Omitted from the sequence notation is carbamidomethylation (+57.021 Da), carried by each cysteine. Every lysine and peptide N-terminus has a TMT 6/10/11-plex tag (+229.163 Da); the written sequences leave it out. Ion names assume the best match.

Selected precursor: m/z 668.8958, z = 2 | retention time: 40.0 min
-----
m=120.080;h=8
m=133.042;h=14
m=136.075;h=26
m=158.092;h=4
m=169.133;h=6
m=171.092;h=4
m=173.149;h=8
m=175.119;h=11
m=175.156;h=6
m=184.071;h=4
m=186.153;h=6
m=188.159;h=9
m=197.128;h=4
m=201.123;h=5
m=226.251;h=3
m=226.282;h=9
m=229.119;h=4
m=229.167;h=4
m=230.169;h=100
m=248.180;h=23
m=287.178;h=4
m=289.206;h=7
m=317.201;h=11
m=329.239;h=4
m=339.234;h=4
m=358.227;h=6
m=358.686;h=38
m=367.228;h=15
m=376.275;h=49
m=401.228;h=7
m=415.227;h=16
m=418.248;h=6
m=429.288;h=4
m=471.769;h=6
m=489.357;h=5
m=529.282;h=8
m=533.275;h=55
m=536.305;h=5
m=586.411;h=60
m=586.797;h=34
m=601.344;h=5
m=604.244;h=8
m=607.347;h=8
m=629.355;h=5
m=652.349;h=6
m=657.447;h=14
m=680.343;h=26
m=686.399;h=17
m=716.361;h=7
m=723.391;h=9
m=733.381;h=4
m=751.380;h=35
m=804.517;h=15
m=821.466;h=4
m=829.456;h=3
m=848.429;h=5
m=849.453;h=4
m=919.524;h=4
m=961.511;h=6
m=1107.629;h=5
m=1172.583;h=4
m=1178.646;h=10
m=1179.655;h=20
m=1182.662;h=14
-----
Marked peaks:
mz,ion
376.275,y_1
489.357,y_2
586.411,y_3
657.447,y_4
804.517,y_5
317.201,b_1
418.248,b_2
533.275,b_3
680.343,b_4
751.380,b_5
848.429,b_6
961.511,b_7
289.206,a_1
652.349,a_4
120.080,Imm-F
230.169,cleaved tag
Candidates:
#1 STDFAPIK - 99%
Mods: only the fixed ones | Elemental formula: C56[13C]8H103N11[15N]2O17 | Calculated monoisotopic mass: 1335.7804 Da | Share of listed intensity explained: 49% | Bonds covered: 7 of 7

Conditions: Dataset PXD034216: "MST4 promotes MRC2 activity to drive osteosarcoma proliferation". Species sampled: Homo sapiens. Experimental condition: strain: SaOS-2; material: osteosarcoma cells; tmt mix: MST4 overexpression and empty vector control, three replicates each. Digestion was done with trypsin. Measured on Orbitrap Fusion (HCD).